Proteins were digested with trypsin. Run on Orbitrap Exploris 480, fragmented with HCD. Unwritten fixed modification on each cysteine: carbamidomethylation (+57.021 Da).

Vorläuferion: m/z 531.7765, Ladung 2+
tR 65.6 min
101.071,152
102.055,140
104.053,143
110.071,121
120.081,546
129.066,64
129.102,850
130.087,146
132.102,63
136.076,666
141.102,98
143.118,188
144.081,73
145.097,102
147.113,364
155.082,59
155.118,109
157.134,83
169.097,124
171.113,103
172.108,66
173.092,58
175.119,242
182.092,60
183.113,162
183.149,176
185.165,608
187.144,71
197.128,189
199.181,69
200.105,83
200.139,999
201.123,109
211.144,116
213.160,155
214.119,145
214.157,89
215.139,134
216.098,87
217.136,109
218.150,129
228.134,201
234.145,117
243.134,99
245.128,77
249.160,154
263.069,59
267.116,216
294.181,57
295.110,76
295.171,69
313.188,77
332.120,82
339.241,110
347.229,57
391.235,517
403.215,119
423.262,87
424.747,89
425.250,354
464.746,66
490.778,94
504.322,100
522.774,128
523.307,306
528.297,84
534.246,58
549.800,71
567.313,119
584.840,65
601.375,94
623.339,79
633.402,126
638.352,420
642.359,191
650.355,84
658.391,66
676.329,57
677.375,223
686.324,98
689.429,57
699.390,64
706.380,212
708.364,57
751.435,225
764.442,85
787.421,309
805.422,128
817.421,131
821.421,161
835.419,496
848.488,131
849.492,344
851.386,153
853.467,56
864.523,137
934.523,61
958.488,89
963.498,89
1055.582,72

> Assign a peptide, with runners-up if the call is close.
{"NIESDIPFK": 0.99}

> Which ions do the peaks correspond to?
102.055 imm E, 120.081 imm F, 129.102 y_1-H2O, 130.087 y_1-NH3, 147.113 y_1, 200.139 a_2, 228.134 b_2, 294.181 y_2, 391.235 y_3, 504.322 y_4, 522.774 precursor-H2O++, 706.380 y_6, 835.419 y_7
Probable co-eluting peptide: VIPLYQSIK/2 at m/z 530.82, with 213.160 b_2, 347.229 y_3, 638.352 y_5, 751.435 y_6, 848.488 y_7